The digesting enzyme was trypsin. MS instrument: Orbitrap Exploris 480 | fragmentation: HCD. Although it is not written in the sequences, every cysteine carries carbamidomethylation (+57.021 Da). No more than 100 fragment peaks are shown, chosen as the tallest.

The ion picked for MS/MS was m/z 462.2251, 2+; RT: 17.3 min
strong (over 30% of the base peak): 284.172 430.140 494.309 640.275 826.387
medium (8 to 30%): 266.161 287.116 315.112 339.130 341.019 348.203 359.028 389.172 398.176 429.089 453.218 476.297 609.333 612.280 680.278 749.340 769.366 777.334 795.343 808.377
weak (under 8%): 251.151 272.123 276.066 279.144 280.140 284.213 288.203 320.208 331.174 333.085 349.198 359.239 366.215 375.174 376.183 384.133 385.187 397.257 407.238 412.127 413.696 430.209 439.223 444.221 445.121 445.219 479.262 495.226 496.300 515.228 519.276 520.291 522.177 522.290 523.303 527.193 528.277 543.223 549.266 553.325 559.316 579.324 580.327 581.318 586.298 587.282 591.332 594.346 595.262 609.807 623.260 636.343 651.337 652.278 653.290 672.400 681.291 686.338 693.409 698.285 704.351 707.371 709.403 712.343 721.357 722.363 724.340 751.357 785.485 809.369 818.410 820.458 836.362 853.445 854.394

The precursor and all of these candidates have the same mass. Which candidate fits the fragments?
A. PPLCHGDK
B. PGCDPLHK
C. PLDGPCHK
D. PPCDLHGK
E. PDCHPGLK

Choice B, PGCDPLHK. In terms of matched b and y ions, the counts are 4 for A, 14 for B, 6 for C, 4 for D and 4 for E.

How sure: 99%
Matched peaks: {"251.151": "int. LH", "266.161": "y(2)-H2O", "276.066": "int. CD", "284.172": "y(2)", "287.116": "a(3)", "315.112": "b(3)", "333.085": "int. GCD", "348.203": "int. PLH", "376.183": "y(6)-H2O++", "385.187": "y(6)++", "389.172": "b(7)++", "397.257": "y(3)", "412.127": "b(4)-H2O", "413.696": "y(7)++", "430.140": "b(4)", "453.218": "p-H2O++", "476.297": "y(4)-H2O", "494.309": "y(4)", "527.193": "b(5)", "609.333": "y(5)", "612.280": "a(6)", "640.275": "b(6)", "749.340": "a(7)", "751.357": "y(6)-H2O", "769.366": "y(6)", "777.334": "b(7)", "808.377": "y(7)-H2O", "809.369": "y(7)-NH3", "826.387": "y(7)"}